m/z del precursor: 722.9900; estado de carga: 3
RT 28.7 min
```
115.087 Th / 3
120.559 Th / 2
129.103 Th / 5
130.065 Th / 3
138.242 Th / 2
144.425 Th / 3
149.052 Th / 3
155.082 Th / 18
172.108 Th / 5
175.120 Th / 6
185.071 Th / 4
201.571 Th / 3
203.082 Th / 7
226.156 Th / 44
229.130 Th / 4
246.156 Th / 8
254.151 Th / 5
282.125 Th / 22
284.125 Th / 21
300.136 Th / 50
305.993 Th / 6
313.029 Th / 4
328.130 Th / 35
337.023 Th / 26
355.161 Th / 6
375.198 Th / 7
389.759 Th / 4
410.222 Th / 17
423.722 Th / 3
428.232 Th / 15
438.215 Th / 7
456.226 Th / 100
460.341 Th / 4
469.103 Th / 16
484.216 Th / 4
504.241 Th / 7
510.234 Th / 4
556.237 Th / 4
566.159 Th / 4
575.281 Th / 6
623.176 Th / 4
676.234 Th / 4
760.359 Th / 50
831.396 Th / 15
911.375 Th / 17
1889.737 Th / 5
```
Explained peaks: 175.12 y(1) +R, 246.16 y(2) +A, 375.20 y(3) +E, 504.24 y(4) +E, 575.28 y(5) +A, 760.36 y(8) +GGA, 831.40 y(9) +A, 155.08 b(2) +GP, 556.24 b(7), 911.38 b(10) +Q[Deamidated]PE, 229.13 y(2)-NH3, 284.13 internal-EPG, 355.16 internal-PGEA
Proposed sequence: GPGASGEQ[Deamidated]PEPGEAAAGGAAEEAR, 90%
Modifications: deamidation on Q8
Calculated monoisotopic mass: 2165.9461 Da
Precursor error: +0.9 ppm
Matched intensity: 28%
Bonds covered: 10 of 23
Protein: Golgi resident protein GCP60 (ACBD3, Q9H3P7)
Location: 50-73
Observed mass: 2165.948 Da

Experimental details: The material is from Homo sapiens. Proteolytic enzyme: trypsin. Ion dissociation was performed by HCD.